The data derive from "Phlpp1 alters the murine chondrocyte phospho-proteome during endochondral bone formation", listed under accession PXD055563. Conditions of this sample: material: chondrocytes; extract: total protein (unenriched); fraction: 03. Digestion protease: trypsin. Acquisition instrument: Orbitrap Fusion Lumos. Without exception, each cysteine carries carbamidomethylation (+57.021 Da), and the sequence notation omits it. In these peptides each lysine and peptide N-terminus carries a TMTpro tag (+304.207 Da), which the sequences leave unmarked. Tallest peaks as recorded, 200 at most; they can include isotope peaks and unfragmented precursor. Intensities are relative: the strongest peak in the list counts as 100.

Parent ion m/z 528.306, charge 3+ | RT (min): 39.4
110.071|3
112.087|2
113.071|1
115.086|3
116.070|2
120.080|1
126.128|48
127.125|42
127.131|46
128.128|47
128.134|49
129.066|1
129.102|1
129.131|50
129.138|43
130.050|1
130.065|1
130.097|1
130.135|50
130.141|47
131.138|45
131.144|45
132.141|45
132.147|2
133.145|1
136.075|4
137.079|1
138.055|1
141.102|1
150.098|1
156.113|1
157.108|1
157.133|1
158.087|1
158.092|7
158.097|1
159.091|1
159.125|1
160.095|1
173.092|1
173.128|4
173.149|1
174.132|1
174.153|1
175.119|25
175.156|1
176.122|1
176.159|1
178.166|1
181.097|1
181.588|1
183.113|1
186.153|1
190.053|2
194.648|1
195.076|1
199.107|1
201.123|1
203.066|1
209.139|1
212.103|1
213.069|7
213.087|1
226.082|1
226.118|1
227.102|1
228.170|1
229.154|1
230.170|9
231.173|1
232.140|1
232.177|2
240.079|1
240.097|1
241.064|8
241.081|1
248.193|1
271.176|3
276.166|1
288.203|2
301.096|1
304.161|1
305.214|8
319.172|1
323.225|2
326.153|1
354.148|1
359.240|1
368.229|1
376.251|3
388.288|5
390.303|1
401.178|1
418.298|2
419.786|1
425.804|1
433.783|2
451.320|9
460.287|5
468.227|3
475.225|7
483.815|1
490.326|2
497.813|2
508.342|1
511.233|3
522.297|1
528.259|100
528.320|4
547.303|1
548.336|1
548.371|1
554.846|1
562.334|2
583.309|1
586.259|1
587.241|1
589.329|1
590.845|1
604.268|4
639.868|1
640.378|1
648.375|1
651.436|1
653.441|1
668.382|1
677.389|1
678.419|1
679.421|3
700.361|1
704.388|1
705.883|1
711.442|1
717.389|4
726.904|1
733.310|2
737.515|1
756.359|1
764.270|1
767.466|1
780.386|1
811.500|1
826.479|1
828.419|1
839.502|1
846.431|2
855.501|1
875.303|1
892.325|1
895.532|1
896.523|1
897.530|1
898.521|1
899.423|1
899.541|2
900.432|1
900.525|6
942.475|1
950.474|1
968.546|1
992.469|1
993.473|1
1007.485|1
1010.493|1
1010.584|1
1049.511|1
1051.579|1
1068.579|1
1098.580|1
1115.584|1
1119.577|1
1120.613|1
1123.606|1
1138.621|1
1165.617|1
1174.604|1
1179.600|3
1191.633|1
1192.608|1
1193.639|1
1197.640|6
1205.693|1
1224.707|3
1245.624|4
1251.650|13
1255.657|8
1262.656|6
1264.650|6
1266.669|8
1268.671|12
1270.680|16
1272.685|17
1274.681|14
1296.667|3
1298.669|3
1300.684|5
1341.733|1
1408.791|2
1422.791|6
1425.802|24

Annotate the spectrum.
- 112.087: immonium R-NH3
- 126.128: tag reporter
- 127.125: tag reporter
- 127.131: tag reporter
- 128.128: tag reporter
- 128.134: tag reporter
- 129.131: tag reporter
- 129.138: tag reporter
- 130.135: tag reporter
- 130.141: tag reporter
- 131.138: tag reporter
- 131.144: tag reporter
- 132.141: tag reporter
- 132.147: tag reporter
- 133.145: tag reporter
- 157.108: y1-H2O
- 158.092: y1-NH3
- 175.119: y1
- 176.122: y1 M+1
- 304.161: y2
- 305.214: tag ion
- 390.303: a1
- 401.178: y3-NH3
- 418.298: b1
- 425.804: b2^2
- 475.225: y4
- 490.326: b3^2
- 522.297: precursor-H2O^3
- 554.846: b4^2
- 583.309: y7^2
- 586.259: y5-H2O
- 587.241: y5-NH3
- 604.268: y5
- 640.378: b6^2
- 733.310: y6
- 1165.617: y7
- 1408.791: b7

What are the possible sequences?
LKEEGNER
Chance of being right: 0.99
Probably mixed in: KEQETALR/3 at m/z 528.32, with y2 288.203, y3 359.240, y4 460.287, y5 589.329, y6 717.389, y7 846.431, b5 1224.707